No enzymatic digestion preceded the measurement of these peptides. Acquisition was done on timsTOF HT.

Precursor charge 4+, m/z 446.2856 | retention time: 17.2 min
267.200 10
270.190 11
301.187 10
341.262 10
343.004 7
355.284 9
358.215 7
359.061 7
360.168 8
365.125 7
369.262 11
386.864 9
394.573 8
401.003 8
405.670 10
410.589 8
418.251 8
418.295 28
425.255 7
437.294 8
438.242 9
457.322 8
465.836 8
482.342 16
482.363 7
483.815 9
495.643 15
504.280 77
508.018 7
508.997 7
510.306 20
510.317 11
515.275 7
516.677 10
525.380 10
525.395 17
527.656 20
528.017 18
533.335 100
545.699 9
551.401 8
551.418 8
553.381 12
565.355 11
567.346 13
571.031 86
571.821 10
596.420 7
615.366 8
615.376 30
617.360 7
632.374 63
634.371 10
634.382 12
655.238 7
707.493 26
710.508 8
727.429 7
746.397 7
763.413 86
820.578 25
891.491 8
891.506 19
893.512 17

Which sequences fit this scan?
ALIRVPLKKMKSIRE
Reliability: 0.99

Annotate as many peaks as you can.
y13^3 (533.335) | y6 (763.413) | y14^3 (571.031) | y4 (504.280) | y5 (632.374) | y10^2 (615.376) | y8^2 (510.306) | y7 (891.506) | y12^3 (495.643) | b5 (553.381) | internal IRV (369.262) | b14^3 (545.699) | y10^3 (410.589) | b4-17 (437.294) | y6-17 (746.397)